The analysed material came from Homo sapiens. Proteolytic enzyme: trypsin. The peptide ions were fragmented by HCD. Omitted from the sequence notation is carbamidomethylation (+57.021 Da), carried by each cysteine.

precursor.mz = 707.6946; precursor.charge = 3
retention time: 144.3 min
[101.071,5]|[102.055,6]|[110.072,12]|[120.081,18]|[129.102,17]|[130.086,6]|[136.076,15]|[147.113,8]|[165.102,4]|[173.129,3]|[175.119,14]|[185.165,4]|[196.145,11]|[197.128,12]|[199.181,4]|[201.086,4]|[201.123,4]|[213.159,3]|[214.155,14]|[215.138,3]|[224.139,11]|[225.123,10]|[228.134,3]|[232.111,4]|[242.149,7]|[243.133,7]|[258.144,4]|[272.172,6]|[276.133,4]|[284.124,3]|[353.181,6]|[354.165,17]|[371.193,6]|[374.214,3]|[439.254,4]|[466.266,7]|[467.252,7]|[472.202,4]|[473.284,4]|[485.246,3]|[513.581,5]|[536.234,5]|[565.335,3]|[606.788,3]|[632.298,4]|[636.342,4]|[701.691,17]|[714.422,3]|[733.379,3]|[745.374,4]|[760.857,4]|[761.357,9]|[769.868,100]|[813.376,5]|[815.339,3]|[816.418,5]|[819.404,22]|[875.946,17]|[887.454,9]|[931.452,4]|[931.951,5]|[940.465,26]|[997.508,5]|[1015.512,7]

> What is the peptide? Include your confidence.
QLELVPTQNERPIHMCR
Certainty: 0.99

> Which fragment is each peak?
[(101.071, "a1"), (102.055, "immonium E"), (110.072, "immonium H"), (175.119, "y1"), (185.165, "int. LV-28"), (197.128, "int. VP"), (213.159, "int. LV"), (214.155, "a2"), (215.138, "int. LE-28"), (224.139, "b2-18"), (225.123, "b2-17"), (242.149, "b2"), (243.133, "int. LE"), (353.181, "b3-18"), (354.165, "b3-17"), (371.193, "b3"), (439.254, "int. ELVP"), (466.266, "b4-18"), (467.252, "b4-17"), (485.246, "y7^2"), (565.335, "b5-18"), (606.788, "y9^2"), (701.691, "precursor-18^3"), (760.857, "y12-18^2"), (761.357, "y12-17^2"), (769.868, "y12^2"), (813.376, "y6"), (819.404, "y13^2"), (875.946, "y14^2"), (931.452, "y15-18^2"), (931.951, "y15-17^2"), (940.465, "y15^2")]

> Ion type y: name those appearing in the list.
y1, y6, y7, y9, y12, y13, y14 and y15.

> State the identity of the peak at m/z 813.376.
The ion y6 accounts for m/z 813.376: the last 6 residues (PIHMCR), charge 1+.